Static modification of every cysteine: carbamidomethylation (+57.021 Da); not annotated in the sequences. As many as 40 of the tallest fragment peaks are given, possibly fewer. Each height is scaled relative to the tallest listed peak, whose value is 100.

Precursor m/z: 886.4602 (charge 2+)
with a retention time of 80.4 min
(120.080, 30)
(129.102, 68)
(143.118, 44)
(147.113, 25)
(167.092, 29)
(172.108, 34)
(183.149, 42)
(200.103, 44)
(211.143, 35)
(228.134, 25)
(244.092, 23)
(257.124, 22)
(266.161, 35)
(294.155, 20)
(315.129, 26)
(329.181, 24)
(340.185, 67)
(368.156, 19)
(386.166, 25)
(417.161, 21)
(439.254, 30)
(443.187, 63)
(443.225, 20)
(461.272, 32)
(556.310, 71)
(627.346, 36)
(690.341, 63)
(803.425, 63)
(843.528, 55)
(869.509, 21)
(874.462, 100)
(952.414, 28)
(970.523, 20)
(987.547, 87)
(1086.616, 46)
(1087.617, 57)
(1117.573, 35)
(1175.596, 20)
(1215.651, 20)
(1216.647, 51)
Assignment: GDSSPLEVIAINDTGGVK
Conf.: 90%
Elemental formula: C75H126N20O29
Calculated monoisotopic mass: 1770.9000 Da
Precursor error: +3.3 ppm
Bond coverage: 8 of 17
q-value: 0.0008
Interpreted peaks: 129.102 = y1-H2O+; 147.113 = y1+; 340.185 = PLE internal; 439.254 = PLEV internal; 461.272 = y5+; 690.341 = y7+; 803.425 = y8+; 874.462 = y9+; 970.523 = y10-NH3+; 987.547 = y10+; 1086.616 = y11+; 1087.617 = y11+ 13C; 1215.651 = y12+

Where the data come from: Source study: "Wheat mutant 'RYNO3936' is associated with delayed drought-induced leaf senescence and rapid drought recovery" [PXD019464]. Organism: Triticum aestivum. Sample details: material: leaf. The protein sample was treated with trypsin for digestion. The experiment used Orbitrap Fusion as its mass spectrometer.